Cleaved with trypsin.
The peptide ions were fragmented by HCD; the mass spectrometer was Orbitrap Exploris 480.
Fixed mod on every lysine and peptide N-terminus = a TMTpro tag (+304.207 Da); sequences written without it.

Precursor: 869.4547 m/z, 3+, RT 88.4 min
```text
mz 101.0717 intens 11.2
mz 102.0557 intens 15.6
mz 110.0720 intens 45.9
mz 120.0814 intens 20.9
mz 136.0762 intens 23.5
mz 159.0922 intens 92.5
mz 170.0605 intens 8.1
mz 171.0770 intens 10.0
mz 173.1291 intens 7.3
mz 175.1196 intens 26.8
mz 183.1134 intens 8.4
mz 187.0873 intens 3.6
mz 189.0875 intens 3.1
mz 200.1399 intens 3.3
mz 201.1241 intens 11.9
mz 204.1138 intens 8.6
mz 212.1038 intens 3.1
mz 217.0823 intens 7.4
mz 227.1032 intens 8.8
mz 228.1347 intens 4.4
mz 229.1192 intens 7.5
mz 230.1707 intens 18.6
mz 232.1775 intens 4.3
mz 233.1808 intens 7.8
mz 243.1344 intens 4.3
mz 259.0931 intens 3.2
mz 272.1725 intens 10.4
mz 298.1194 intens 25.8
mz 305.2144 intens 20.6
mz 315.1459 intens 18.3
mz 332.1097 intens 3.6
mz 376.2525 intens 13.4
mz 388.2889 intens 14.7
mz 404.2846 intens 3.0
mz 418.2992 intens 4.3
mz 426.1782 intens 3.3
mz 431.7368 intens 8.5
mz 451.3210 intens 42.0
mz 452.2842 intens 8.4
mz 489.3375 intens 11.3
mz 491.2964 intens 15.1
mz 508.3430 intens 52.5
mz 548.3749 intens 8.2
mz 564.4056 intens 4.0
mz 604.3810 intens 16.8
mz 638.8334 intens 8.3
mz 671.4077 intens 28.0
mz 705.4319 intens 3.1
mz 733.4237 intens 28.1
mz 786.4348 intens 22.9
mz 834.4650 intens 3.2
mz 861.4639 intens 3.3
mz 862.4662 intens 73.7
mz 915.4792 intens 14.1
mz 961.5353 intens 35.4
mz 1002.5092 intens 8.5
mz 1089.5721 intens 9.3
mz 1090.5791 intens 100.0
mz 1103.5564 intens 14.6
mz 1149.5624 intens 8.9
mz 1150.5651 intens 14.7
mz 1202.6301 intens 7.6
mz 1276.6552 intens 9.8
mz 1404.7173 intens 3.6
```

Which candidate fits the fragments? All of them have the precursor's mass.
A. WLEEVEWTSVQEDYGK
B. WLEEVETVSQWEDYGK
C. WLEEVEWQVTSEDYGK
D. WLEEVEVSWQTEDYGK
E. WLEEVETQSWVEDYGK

Option C: WLEEVEWQVTSEDYGK. Matched fragment ions of the b and y series: 12 for A, 11 for B, 16 for C, 12 for D and 11 for E.

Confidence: high, 99%
Marked peaks: 451.3210 y1+ +K; 508.3430 y2+ +G; 671.4077 y3+ +Y; 786.4348 y4+ +D; 915.4792 y5+ +E; 1002.5092 y6+ +S; 1103.5564 y7+ +T; 1202.6301 y8+ +V; 491.2964 b1+ +W; 604.3810 b2+ +L; 733.4237 b3+ +E; 862.4662 b4+ +E; 961.5353 b5+ +V; 1090.5791 b6+ +E; 1276.6552 b7+ +W; 1404.7173 b8+ +Q; 705.4319 a3+; 171.0770 internal TS-H2O; 173.1291 internal VT-CO; 183.1134 internal VT-H2O; 189.0875 internal TS; 200.1399 internal QV-CO; 201.1241 internal VT; 217.0823 internal SE; 228.1347 internal QV; 229.1192 internal EV; 243.1344 internal LE; 259.0931 internal EE; 315.1459 internal WQ; 332.1097 internal SED; 101.0717 immonium Q; 102.0557 immonium E; 136.0762 immonium Y; 159.0922 immonium W; 305.2144 tag ion